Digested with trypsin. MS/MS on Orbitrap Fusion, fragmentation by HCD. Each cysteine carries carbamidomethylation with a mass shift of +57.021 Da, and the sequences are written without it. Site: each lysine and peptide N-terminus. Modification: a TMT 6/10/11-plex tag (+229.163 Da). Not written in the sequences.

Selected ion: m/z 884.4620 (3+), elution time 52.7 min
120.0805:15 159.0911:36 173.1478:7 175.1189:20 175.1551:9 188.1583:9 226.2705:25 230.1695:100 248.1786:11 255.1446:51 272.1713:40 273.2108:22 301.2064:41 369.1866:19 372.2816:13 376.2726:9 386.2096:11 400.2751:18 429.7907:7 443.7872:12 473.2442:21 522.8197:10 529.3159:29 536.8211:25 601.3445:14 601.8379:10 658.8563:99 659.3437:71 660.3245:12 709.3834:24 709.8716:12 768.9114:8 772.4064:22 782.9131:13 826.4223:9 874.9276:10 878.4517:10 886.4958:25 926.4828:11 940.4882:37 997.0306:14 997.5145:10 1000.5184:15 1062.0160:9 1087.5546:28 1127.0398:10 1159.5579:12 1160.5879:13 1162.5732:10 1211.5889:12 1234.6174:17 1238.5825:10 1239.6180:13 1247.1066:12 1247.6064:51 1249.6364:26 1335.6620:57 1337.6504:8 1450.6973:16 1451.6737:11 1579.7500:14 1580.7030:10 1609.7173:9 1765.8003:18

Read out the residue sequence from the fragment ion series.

Given a precursor m/z of 884.4620 and a charge of 3+, the neutral mass equals 2650.364 Da.

Here is the y series, read from the C-terminus and starting from water plus a proton (19.018):
y1 175.1189: +156.1011 = R
y2 272.1713: +97.0524 = P
y3 386.2096: +114.0383 = N
y4 473.2442: +87.0346 = S
y6 772.4064: +299.1622 = a gap (could be L/I + W, in either order)
y8 1000.5184: +228.1120 = a gap (could be D + L/I, or E + V, or M + P, in either order)
y9 1087.5546: +87.0362 = S
y10 1234.6174: +147.0628 = F
y11 1335.6620: +101.0446 = T
y12 1450.6973: +115.0353 = D
y13 1579.7500: +129.0527 = E
y15 1765.8003: +186.0503 = a gap (could be A + D, or E + G, in either order)
End of the y ladder to MH+: 885.57 = a stretch of undetermined residues

b series (read from the N-terminus; start 1.007, a proton):
b1 301.2064: +300.1991 = A with the terminal +229.16
b2 400.2751: +99.0687 = V
b3 529.3159: +129.0408 = E

Joining the ladders at b 529.3159 and y 1765.8003: 357.26 = K(+229.16)

That gives AVEK[gap 186.0503]EDTFS[gap 228.1120][gap 299.1622]SNPR; these steps do not settle the rest.

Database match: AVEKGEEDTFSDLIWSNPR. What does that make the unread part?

GE weighs 186.064, for the gap of 186.0503.
DL weighs 228.111, for the gap of 228.1120.
IW weighs 299.163, for the gap of 299.1622.
Calculated mass 2650.364 Da; observed 2650.364 Da.

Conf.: 0.99
Peak identities: 175.1189 = y_1, 272.1713 = y_2, 386.2096 = y_3, 473.2442 = y_4, 772.4064 = y_6, 1000.5184 = y_8, 1087.5546 = y_9, 1234.6174 = y_10, 1335.6620 = y_11, 1450.6973 = y_12, 1579.7500 = y_13, 1765.8003 = y_15, 1062.0160 = y_16^2, 301.2064 = b_1, 400.2751 = b_2, 529.3159 = b_3, 443.7872 = b_4^2, 536.8211 = b_6^2, 601.3445 = b_7^2, 658.8563 = b_8^2, 709.3834 = b_9^2, 782.9131 = b_10^2, 826.4223 = b_11^2, 940.4882 = b_13^2, 997.0306 = b_14^2, 255.1446 = y_2-17, 369.1866 = y_3-17, 874.9276 = b_12-18^2, 273.2108 = a_1, 372.2816 = a_2, 878.4517 = parent-18^3, 120.0805 = F immonium, 159.0911 = W immonium, 230.1695 = intact tag